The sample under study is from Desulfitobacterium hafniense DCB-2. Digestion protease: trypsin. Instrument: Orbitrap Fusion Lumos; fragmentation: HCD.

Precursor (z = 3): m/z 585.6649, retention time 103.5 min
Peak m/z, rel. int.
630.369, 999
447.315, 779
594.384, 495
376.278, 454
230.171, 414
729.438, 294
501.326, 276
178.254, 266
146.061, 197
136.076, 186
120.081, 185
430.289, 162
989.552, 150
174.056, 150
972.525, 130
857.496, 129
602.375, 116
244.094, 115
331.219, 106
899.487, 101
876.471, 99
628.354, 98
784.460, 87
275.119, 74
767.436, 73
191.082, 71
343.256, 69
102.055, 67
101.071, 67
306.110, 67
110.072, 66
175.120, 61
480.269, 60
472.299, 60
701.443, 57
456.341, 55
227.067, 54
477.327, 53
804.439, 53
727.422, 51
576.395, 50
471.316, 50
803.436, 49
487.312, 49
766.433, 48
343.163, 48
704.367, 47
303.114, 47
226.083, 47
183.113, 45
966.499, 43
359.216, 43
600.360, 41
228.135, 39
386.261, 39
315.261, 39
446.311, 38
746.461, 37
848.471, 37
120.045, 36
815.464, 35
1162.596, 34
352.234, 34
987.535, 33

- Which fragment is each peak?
  447.315 [y2], 594.384 [y3], 376.278 [y1], 230.171 [whole tag], 136.076 [immonium Y], 120.081 [immonium F], 430.289 [y2-NH3], 989.552 [b7], 876.471 [b6], 102.055 [immonium E], 480.269 [b2], 766.433 [y5], 848.471 [a6]

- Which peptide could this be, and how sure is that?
  (tmt)-YSPIGELGDFAK(tmt) - 0.99

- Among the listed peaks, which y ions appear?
  y1, y2, y3 and y5.